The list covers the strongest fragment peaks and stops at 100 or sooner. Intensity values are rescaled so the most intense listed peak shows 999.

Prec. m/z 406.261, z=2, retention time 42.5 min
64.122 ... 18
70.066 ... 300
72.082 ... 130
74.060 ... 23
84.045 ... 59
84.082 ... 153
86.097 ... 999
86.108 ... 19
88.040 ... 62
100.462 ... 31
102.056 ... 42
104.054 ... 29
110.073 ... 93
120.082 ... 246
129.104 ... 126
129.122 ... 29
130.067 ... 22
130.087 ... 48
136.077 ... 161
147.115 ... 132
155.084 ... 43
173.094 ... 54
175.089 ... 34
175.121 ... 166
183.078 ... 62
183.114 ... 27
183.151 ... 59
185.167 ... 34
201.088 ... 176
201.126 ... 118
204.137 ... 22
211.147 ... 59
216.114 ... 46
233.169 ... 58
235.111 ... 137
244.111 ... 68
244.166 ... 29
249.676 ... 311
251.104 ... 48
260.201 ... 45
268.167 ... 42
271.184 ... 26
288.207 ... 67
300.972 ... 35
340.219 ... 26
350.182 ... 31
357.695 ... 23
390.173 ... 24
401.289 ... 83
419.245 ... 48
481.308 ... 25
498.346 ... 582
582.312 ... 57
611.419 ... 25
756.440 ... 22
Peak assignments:
mz,ion
175.121,y1 +R
288.207,y2 +L
401.289,y3 +I
498.346,y4 +P
249.676,y4^2
611.419,y5 +I
201.088,b2 +EA
271.184,y2-NH3
481.308,y4-NH3
183.078,b2-H2O
102.056,a1
173.094,a2
183.151,int(IP-CO)
211.147,int(IP)
70.066,immonium P
84.045,immonium E-H2O
86.097,immonium L/I
Candidate sequences:
#1 EAIPILR [0.95]
Mods: none
Monoisotopic mass: 810.4963 Da
Explained intensity: 57%
Backbone bonds with an ion: 5 of 6
From protein: Peptidyl-prolyl cis-trans isomerase FKBP8 (FKBP8, Q14318)
Protein's organism: Homo sapiens
Precursor neutral mass: 810.507 Da
Specificity: one end was not made by the enzyme

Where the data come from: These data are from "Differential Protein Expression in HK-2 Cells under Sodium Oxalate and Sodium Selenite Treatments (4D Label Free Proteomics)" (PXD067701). Taxonomy: Homo sapiens. Human proximal tubular HK-2 cells were exposed to sodium oxalate (with sodium selenite also studied) to investigate oxalate-induced injury and ferroptosis by label-free proteomics. These runs hold untreated HK-2 cells and sodium oxalate-treated cells, three replicates each. Enzyme used for proteolysis: trypsin. Spectra from Q Exactive, fragmentation method HCD.